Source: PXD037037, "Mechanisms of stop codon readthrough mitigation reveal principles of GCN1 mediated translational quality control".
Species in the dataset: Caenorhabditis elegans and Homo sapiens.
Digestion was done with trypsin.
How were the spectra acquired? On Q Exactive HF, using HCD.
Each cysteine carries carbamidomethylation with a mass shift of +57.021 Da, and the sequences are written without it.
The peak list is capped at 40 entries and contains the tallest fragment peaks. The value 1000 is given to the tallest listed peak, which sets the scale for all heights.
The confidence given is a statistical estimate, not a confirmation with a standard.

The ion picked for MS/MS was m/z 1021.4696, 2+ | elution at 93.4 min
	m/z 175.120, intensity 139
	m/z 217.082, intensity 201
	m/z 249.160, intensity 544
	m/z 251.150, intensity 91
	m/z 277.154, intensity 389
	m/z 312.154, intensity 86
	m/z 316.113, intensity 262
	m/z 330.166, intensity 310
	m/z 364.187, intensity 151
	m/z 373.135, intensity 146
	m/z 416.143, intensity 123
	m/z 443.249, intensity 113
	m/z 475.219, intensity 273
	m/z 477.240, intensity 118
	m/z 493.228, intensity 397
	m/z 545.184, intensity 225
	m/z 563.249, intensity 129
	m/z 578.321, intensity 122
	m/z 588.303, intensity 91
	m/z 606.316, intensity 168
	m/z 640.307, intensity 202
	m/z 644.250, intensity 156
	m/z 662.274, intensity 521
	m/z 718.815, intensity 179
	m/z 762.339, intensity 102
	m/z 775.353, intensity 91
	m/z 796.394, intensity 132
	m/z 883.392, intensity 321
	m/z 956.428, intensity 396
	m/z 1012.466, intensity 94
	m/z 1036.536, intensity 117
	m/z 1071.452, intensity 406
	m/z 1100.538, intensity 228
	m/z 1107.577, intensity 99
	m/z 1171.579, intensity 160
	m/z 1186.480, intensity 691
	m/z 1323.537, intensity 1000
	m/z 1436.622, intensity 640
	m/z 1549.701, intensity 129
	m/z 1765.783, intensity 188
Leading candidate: YISEILHDDCGVYSNTR
ID confidence: 0.99
Molecular formula: C87H132N24O31S
Calculated monoisotopic mass: 2040.9211 Da
Precursor mass error: +1.7 ppm
Bonds covered: 12 of 16
Protein: Phosphotransferase (hxk-2, Q9XU15)
Protein positions: 367-383
Species: Caenorhabditis elegans
Fragment assignments: 175.120 y1; 217.082 internal SE; 249.160 a2; 251.150 internal LH; 277.154 b2; 312.154 internal ISE-H2O; 330.166 internal ISE; 364.187 b3; 443.249 internal ISEI; 475.219 b4-H2O; 477.240 y4; 493.228 b4; 578.321 a5; 588.303 b5-H2O; 606.316 b5; 640.307 y5; 662.274 y11(2+); 718.815 y12(2+); 775.353 y13(2+); 796.394 y7; 883.392 y15(2+); 956.428 y8; 1012.466 prec-H2O(2+); 1071.452 y9; 1186.480 y10; 1323.537 y11; 1436.622 y12; 1549.701 y13; 1765.783 y15